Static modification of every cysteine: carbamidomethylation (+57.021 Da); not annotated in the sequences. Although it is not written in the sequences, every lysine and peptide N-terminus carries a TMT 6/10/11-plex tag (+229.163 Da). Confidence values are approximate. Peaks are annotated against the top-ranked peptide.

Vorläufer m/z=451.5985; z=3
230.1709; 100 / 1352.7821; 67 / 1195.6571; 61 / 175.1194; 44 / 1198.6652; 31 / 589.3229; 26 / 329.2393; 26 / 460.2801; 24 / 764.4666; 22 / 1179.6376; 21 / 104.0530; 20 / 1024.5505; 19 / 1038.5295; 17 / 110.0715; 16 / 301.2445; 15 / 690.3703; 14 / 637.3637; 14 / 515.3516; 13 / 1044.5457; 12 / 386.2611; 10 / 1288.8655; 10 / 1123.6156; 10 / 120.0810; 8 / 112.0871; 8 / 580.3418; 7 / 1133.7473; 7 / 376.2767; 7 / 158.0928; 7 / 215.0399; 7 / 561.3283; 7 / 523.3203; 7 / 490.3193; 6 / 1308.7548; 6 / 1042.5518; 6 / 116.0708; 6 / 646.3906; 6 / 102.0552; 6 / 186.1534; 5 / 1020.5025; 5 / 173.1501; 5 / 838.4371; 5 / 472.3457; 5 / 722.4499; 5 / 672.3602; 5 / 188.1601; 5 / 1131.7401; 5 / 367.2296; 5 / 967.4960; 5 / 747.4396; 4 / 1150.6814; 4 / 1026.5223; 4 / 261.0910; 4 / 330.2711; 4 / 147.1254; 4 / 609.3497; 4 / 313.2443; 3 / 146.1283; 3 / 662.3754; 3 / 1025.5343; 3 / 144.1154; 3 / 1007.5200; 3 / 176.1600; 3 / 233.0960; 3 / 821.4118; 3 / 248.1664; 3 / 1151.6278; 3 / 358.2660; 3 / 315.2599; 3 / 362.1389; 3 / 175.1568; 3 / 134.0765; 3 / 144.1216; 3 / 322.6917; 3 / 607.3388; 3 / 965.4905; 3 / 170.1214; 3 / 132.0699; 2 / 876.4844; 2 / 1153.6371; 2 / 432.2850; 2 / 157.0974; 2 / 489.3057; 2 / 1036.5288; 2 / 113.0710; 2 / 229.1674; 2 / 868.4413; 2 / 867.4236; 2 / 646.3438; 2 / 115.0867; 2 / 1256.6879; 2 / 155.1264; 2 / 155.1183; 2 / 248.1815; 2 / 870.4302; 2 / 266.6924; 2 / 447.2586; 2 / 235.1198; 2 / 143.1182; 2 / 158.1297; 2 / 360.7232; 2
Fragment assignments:
175.1194	y_1
266.6924	y_2 2+
764.4666	y_4
447.2586	y_5 2+
1024.5505	y_6
329.2393	b_1
460.2801	b_2
589.3229	b_3
690.3703	b_4
821.4118	b_5
158.0928	y_1-NH3
515.3516	y_2-NH3
646.3906	y_3-NH3
747.4396	y_4-NH3
876.4844	y_5-NH3
1007.5200	y_6-NH3
672.3602	b_4-H2O
301.2445	a_1
432.2850	a_2
561.3283	a_3
662.3754	a_4
1352.7821	prec
362.1389	int. MET
102.0552	immonium E
104.0530	immonium M
112.0871	immonium R-NH3
230.1709	cleaved tag
Proposed sequence: VMETMKR, probability 0.99
Modified residues: only the fixed ones
Calculated mass: 1351.7722 Da
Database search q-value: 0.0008
Source protein: Sickle tail protein homolog (KIAA1217, Q5T5P2)
Organism: Homo sapiens
Precursor neutral mass: 1351.774 Da
Residues the ladder does not order: none

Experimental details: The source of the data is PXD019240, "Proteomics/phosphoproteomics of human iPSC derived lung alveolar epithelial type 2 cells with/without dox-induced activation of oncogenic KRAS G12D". Taxonomy: Homo sapiens. Sample details: strain: iPSC line with NKX2-1 GFP and SFTPC tdTomato reporters; material: iPSC-derived alveolar epithelial type 2 cells; genotype: doxycycline-inducible KRAS G12D in AAVS1; extract: whole proteome; tmt mix: doxycycline vs vehicle. Digestion enzyme: trypsin. Acquired on Q Exactive HF-X. Fragment m/z values are singly charged equivalents where a charge could be assigned, and as recorded otherwise.